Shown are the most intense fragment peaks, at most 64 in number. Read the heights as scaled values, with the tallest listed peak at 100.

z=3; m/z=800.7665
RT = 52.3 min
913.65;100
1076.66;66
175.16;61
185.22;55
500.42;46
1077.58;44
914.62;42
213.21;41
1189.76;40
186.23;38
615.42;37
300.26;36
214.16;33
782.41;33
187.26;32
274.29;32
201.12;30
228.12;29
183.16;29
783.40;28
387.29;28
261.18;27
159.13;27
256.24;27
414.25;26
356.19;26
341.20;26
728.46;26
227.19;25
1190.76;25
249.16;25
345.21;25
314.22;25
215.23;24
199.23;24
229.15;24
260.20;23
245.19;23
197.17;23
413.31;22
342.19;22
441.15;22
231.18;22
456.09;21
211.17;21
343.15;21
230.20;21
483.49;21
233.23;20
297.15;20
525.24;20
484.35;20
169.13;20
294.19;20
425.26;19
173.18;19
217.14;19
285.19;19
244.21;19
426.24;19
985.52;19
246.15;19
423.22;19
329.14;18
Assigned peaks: 175.16 = y(1), 274.29 = y(2), 387.29 = y(3), 500.42 = y(4), 615.42 = y(5), 728.46 = y(6), 913.65 = y(8), 1076.66 = y(9), 1189.76 = y(10), 213.21 = b(2), 341.20 = b(3), 256.24 = y(2)-18, 185.22 = a(2), 914.62 = y(8) M+1, 1077.58 = y(9) M+1, 1190.76 = y(10) M+1
Peptide: IVQGNGDSVNVQLYGQLDLLVR (near certain)
Mods: none
Theoretical neutral mass: 2399.2809 Da
Precursor mass error: -1.3 ppm
Share of listed intensity explained: 38%
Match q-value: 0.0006
Source protein: Hexamerin 70b (Hex70b, Q6J4Q1)
Protein's organism: Apis mellifera
Observed mass: 2399.278 Da
Termini: one end was not made by the enzyme
Order not shown by the fragments: I1-V2, G4-Q12, G15-Q16

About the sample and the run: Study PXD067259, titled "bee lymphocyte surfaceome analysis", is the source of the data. The sample was sourced from Apis mellifera. The study maps the cell surface proteome (surfaceome) of honey bee hemocytes to catalogue proteins that mediate immune cell interactions. Hemocytes were shaved with trypsin to release surface peptides, which were analysed by shotgun proteomics alongside transcriptomics. The sample: material: hemocytes; extract: cell-surface tryptic shaving peptides. The sample was digested using trypsin. Spectra were recorded on Orbitrap Exploris 240 using HCD fragmentation. The fragment scans are low resolution (about ±0.5 m/z).